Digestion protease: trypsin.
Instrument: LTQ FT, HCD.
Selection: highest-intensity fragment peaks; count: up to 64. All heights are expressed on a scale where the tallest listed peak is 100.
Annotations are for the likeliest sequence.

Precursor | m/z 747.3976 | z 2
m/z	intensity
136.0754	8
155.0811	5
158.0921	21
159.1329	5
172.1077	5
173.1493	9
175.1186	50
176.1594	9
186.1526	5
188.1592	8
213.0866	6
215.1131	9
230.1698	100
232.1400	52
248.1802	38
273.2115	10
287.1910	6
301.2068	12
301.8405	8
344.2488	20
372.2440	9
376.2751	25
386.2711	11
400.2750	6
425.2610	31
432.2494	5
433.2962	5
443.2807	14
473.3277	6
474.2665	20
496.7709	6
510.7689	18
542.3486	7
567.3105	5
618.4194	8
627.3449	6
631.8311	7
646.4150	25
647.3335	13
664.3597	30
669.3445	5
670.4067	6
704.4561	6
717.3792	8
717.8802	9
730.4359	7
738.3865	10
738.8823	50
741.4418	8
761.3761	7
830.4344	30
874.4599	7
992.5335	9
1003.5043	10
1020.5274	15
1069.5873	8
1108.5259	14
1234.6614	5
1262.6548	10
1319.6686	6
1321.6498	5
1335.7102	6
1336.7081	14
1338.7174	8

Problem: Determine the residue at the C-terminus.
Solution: Arginine, i.e. R.

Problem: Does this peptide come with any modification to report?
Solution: Yes. On the peptide: a TMT 6/10/11-plex tag on the N-terminus.

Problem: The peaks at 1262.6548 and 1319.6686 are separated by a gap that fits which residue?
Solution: Gap 57.0138: glycine (G), residue mass 57.0215.

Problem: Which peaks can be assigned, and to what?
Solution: [(175.1186, "y1 +R"), (232.1400, "y2 +G"), (474.2665, "y4 +LE"), (830.4344, "y7 +NLE"), (1108.5259, "y9 +YD"), (386.2711, "b1 +[TMT6plex]-R"), (664.3597, "b3 +YD"), (1020.5274, "b6 +NLE"), (510.7689, "b6++"), (567.3105, "b7++ +L"), (1262.6548, "b8 +E"), (631.8311, "b8++"), (1319.6686, "b9 +G"), (158.0921, "y1-NH3"), (215.1131, "y2-NH3"), (647.3335, "b3-NH3"), (761.3761, "b4-NH3"), (874.4599, "b5-NH3"), (1003.5043, "b6-NH3"), (992.5335, "a6"), (1234.6614, "a8"), (738.3865, "prec-H2O++"), (738.8823, "prec-NH3++"), (136.0754, "imm. Y"), (230.1698, "whole tag")]

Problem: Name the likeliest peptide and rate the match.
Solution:
  [TMT6plex]-RYDNLELEGR | 99%

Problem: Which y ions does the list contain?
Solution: y1, y2, y4, y7 and y9.